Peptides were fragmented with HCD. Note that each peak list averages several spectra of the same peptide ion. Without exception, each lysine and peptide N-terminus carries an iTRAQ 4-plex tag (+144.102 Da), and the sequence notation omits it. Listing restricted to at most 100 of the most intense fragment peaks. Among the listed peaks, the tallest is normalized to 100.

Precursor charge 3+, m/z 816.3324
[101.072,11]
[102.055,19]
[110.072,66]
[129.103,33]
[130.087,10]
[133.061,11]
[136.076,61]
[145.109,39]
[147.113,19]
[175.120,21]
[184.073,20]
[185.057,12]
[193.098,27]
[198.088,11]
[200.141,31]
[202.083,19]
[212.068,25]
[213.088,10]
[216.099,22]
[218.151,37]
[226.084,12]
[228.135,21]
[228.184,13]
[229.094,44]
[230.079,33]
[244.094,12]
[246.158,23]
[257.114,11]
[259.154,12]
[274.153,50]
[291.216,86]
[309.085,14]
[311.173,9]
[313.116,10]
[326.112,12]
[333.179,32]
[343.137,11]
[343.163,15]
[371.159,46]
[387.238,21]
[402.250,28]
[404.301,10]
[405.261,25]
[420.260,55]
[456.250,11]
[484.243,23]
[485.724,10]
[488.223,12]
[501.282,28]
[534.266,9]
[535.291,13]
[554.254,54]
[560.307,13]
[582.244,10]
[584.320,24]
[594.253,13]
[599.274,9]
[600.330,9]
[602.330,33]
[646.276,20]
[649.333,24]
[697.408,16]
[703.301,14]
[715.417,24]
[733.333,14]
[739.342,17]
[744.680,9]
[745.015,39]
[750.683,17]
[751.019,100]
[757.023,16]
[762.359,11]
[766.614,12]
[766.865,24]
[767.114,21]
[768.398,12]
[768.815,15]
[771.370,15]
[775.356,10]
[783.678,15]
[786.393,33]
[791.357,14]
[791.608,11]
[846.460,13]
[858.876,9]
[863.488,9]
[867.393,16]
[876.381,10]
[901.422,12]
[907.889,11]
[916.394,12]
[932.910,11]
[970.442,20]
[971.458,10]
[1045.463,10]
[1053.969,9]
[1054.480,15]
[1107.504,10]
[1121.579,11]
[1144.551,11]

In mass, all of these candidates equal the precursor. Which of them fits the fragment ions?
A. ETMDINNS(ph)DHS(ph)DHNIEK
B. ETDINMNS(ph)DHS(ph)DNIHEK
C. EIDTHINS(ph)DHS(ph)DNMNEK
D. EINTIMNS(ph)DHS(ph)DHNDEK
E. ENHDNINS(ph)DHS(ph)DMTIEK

EINTIMNS(ph)DHS(ph)DHNDEK, listed as D.

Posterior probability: 0.99
Marked peaks: 102.055 Imm-E | 110.072 Imm-H | 145.109 whole tag | 246.158 a1 | 274.153 b1 | 291.216 y1 | 387.238 b2 | 402.250 y2-H2O | 420.260 y2 | 485.724 y7-H3PO4 2+ | 501.282 b3 | 535.291 y3 | 554.254 y8-H3PO4 2+ | 584.320 b4-H2O | 602.330 b4 | 649.333 y4 | 697.408 b5-H2O | 715.417 b5 | 783.678 precursor-H3PO4 3+ | 786.393 y5 | 846.460 b6 | 901.422 y6 | 970.442 y7-H3PO4 | 971.458 y7-H3PO4 isotope | 1107.504 y8-H3PO4 | 1144.551 b9-H3PO4